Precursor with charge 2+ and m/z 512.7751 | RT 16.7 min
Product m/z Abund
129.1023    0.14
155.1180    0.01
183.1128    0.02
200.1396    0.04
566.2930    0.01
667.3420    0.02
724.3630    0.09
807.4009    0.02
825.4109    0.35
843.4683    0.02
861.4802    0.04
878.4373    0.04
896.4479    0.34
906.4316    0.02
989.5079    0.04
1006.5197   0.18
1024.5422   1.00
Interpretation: KATGTVREY (prob. 0.99)
Modified residues: none
Formula: C44H73N13O15
Precursor mass error: +0.7 ppm
Intensity explained: 82%
Protein's organism: Homo sapiens
Precursor neutral mass: 1023.536 Da
Order not shown by the fragments: V6-E8
Annotated peaks: precursor+ (1024.5422) | y7+ (825.4109) | y8+ (896.4479) | y6+ (724.3630) | y8-H2O+ (878.4373) | b2+ (200.1396) | y5+ (667.3420) | b8+ (843.4683) | y7-H2O+ (807.4009) | b2-NH3+ (183.1128) | y4+ (566.2930)

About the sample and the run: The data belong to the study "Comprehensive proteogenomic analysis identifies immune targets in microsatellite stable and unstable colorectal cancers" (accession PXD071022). Sample source (organism): Homo sapiens. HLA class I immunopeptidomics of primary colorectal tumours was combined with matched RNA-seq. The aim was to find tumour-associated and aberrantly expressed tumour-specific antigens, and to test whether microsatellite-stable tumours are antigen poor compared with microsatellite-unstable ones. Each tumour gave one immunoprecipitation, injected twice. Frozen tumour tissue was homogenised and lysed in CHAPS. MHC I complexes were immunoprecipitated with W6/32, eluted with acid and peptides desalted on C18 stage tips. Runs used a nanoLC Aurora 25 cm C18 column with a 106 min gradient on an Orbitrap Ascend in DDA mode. Sample details: material: primary tumor tissue (colon); clinical group: colorectal adenocarcinoma; extract: HLA class I peptides (W6/32 immunoprecipitation). Protease: none. MS/MS acquired on Orbitrap Ascend.